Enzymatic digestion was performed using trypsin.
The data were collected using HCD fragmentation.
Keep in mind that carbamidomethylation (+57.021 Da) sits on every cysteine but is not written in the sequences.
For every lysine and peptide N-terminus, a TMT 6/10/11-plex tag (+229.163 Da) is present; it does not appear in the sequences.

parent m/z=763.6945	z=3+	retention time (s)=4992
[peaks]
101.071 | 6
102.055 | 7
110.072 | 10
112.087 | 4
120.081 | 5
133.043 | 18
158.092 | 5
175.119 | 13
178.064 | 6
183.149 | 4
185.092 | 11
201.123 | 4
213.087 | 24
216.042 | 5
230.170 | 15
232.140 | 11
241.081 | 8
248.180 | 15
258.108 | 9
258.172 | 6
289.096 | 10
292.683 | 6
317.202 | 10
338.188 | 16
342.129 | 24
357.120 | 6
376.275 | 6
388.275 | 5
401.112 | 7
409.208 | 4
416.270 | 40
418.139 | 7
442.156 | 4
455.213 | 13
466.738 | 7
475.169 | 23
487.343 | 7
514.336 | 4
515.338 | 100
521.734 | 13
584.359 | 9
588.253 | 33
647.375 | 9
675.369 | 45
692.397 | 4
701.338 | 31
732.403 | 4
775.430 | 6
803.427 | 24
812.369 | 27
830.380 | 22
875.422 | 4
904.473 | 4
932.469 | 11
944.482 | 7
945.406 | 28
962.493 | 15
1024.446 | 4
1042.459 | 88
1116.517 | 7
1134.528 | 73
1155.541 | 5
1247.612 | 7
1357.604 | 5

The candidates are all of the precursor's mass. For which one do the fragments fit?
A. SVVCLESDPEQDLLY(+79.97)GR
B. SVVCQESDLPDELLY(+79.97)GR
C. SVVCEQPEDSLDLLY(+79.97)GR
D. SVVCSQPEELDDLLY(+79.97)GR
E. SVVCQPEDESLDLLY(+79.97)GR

Answer: B
b and y ions matched in the spectrum: 9 for A, 19 for B, 11 for C, 9 for D and 10 for E.

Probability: 0.99
Fragment ions:
175.119	y1
232.140	y2
475.169	y3
588.253	y4
701.338	y5
830.380	y6
945.406	y7
1042.459	y8
521.734	y8++
1155.541	y9
1357.604	y11
317.202	b1
416.270	b2
515.338	b3
675.369	b4
803.427	b5
932.469	b6
1134.528	b8
1247.612	b9
158.092	y1-NH3
812.369	y6-H2O
1024.446	y8-H2O
1116.517	b8-H2O
388.275	a2
487.343	a3
647.375	a4
775.430	a5
904.473	a6
185.092	int(PD-CO)
213.087	int(PD)
258.108	int(QE)
289.096	int(CQ)
342.129	int(PDE)
357.120	int(LY(+79.97))
418.139	int(CQE)
455.213	int(LPDE)
101.071	imm Q
102.055	imm E
112.087	imm R-NH3
133.043	imm C(cam)
216.042	imm Y(ph)
230.170	whole tag